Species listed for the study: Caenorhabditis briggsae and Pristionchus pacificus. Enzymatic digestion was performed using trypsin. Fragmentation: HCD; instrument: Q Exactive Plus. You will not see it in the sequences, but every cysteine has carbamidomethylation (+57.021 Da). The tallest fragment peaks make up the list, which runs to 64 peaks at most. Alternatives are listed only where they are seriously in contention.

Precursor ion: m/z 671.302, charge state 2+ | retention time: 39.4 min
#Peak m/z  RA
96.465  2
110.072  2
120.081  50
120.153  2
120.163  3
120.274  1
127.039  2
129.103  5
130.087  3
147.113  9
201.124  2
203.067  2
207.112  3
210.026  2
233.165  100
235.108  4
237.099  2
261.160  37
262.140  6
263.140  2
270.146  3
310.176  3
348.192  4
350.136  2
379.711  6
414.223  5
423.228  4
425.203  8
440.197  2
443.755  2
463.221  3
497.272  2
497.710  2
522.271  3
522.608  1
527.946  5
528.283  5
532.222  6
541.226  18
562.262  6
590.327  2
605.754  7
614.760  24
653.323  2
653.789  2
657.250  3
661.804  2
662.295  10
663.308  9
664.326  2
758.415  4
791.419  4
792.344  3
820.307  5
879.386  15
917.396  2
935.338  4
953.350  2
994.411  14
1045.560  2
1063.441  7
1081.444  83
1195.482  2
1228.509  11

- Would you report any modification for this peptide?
  None to report.

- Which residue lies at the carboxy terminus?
  Lysine (K)

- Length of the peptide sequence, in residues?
  Length: 11 residues.

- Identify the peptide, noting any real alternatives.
  LFSDSETHYDK
Estimated probability: 99%
Alternative assignments: none

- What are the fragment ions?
  110.072,imm. H
120.081,imm. F
129.103,y1-H2O
130.087,y1-NH3
147.113,y1
203.067,internal SD
207.112,internal FS-CO
233.165,a2
235.108,internal FS
261.160,b2
262.140,y2
348.192,b3
350.136,internal FSD
425.203,y3
440.197,y7++
463.221,b4
497.710,y8++
532.222,y9-H2O++
541.226,y9++
562.262,y4
605.754,y10-H2O++
614.760,y10++
662.295,parent-H2O++
663.308,y5
792.344,y6
879.386,y7
917.396,b8
994.411,y8
1063.441,y9-H2O
1081.444,y9
1195.482,b10
1228.509,y10